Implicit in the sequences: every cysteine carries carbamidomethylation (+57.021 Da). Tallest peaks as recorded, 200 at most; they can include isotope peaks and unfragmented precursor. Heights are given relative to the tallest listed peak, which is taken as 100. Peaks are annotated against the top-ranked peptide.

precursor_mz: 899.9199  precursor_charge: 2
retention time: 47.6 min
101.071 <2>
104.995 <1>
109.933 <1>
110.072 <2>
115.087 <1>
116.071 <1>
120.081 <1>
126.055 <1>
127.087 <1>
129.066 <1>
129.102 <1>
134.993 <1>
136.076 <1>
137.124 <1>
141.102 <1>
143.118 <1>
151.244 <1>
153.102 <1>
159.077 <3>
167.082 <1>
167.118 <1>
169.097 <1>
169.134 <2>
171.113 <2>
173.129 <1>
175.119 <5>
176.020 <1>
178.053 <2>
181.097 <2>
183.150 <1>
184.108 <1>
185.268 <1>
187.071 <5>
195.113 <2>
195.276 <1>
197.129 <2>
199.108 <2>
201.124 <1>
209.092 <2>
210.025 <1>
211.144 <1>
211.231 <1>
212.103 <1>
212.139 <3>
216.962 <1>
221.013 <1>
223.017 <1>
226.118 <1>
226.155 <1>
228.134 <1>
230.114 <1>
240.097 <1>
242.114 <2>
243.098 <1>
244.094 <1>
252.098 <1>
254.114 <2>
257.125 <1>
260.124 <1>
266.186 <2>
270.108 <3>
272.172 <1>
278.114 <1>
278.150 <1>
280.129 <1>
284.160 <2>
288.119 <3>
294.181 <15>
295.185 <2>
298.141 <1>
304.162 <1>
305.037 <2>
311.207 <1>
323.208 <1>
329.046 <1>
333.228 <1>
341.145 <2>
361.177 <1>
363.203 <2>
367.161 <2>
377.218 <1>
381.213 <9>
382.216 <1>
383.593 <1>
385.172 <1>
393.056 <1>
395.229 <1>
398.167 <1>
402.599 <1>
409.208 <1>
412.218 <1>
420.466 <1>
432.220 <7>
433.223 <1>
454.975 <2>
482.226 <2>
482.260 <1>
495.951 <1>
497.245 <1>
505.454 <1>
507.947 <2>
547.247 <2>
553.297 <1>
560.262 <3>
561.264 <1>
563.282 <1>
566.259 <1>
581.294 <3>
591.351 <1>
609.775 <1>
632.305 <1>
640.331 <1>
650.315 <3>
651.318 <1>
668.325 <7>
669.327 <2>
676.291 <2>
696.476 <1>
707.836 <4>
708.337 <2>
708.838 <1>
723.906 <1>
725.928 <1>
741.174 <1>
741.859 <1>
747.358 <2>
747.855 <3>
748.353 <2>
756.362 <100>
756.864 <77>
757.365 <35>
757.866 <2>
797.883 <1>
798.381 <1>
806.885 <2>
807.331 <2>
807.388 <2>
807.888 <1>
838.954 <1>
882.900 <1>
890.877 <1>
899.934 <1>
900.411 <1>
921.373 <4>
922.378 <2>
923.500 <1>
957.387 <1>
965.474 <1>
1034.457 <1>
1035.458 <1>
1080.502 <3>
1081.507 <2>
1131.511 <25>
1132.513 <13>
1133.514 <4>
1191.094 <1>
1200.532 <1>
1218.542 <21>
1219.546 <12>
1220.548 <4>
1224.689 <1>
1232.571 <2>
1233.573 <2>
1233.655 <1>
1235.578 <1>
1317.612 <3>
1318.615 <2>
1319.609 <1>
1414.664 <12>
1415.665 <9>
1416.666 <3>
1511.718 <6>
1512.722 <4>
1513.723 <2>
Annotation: y1+ 175.119, y2+ 304.162, y3+ 432.220, y4+ 547.247, y5+ 676.291, y6+ 807.331, y7+ 921.373, y8+ 1034.457, y9+ 1131.511, y9++ 566.259, y10+ 1218.542, y10++ 609.775, y11+ 1317.612, y12+ 1414.664, y12++ 707.836, y13+ 1511.718, y13++ 756.362, y14++ 806.885, b2+ 187.071, b3+ 288.119, b4+ 385.172, b5+ 482.226, b6+ 581.294, b7+ 668.325, y10-H2O+ 1200.532, y13-NH3++ 747.855, y14-H2O++ 797.883, b3-H2O+ 270.108, b4-H2O+ 367.161, b6-H2O+ 563.282, b7-H2O+ 650.315, a2+ 159.077, a3+ 260.124, a6+ 553.297, a7+ 640.331, int(PP-CO) 167.118, int(PV-CO) 169.134, int(TP-CO) 171.113, int(TP-H2O) 181.097, int(PI-CO) 183.150, int(PP) 195.113, int(PV) 197.129, int(TP) 199.108, int(PI) 211.144, int(IN) 228.134, int(DQ) 244.094, int(PVS) 284.160, int(PPV) 294.181, int(PPVS) 381.213, int(TPPV) 395.229, int(SPIN) 412.218, int(PPVSPI) 591.351, imm. Q 101.071, int(PPV) M+1 295.185, int(PPVS) M+1 382.216, y3+ M+1 433.223, b7-H2O+ M+1 651.318, b7+ M+1 669.327, y12++ M+1 708.337, y12++ M+2 708.838, y13-NH3++ M+1 748.353, y13++ M+1 756.864, y13++ M+2 757.365, y13++ M+3 757.866, y14-H2O++ M+1 798.381, y14++ M+1 807.388, y14++ M+2 807.888, y7+ M+1 922.378, y8+ M+1 1035.458, y9+ M+1 1132.513, y9+ M+2 1133.514, y10+ M+1 1219.546, y10+ M+2 1220.548, y11+ M+1 1318.615, y11+ M+2 1319.609, y12+ M+1 1415.665, y12+ M+2 1416.666, y13+ M+1 1512.722, y13+ M+2 1513.723
Best candidate: DATPPVSPINMEDQER
Match probability: 0.99
Other contenders: -
Modifications: none
Chemical formula: C74H119N21O29S
Theoretical neutral mass: 1797.8203 Da
Explained intensity: 85%
Bond coverage: 14 of 15
Organism: Homo sapiens
Residues the ladder does not order: D1-A2

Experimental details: The sample was obtained from Homo sapiens. Recorded for this sample: strain: U2OS; material: cells; method: Q Exactive HF. The proteins underwent trypsin digestion. These are HCD spectra.